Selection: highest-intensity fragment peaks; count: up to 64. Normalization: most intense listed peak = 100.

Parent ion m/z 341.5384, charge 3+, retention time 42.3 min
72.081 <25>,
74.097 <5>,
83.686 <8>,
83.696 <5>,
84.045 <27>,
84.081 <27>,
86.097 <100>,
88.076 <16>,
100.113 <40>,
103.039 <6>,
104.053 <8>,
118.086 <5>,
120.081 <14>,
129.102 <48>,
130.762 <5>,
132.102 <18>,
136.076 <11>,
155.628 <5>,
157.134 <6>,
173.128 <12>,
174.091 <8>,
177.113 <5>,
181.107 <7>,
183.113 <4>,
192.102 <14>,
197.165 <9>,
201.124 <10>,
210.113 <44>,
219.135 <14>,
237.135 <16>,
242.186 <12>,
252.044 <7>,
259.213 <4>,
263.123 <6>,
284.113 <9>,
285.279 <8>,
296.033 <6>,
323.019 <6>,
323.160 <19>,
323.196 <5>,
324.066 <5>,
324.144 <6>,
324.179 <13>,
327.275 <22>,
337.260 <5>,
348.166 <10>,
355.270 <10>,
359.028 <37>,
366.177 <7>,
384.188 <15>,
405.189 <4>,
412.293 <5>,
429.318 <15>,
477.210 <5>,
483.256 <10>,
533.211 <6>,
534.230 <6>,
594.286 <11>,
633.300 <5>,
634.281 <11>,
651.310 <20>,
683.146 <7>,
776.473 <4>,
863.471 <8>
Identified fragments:
* 86.10 = immonium L/I
* 84.05 = immonium E-H2O
* 84.08 = immonium K-NH3
* 72.08 = immonium V
* 327.28 = a3
* 651.31 = y6-NH3
* 384.19 = y3
* 242.19 = b2
* 594.29 = y5-NH3
* 483.26 = y4
* 355.27 = b3
* 366.18 = y3-H2O
* 337.26 = b3-H2O
* 412.29 = b4
* 118.09 = y1
* 776.47 = b7
Likeliest peptide: KLIGQVHEV (firm, 99%)
Theoretical neutral mass: 1021.5920 Da; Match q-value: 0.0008; Protein match: Protein furry homolog (FRY, Q5TBA9); Residues: 2847-2855; Organism: Homo sapiens

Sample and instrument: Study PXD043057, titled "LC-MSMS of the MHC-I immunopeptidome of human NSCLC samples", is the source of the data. The sample originates from Homo sapiens. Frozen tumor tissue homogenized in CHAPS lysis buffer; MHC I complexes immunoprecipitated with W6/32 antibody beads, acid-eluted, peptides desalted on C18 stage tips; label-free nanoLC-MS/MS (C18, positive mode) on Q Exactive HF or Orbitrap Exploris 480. Conditions of this sample: material: lung tumor tissue; clinical group: non-small cell lung carcinoma; extract: MHC class I immunoprecipitation (W6/32), eluted peptides. Proteolytic digestion was not part of the sample preparation.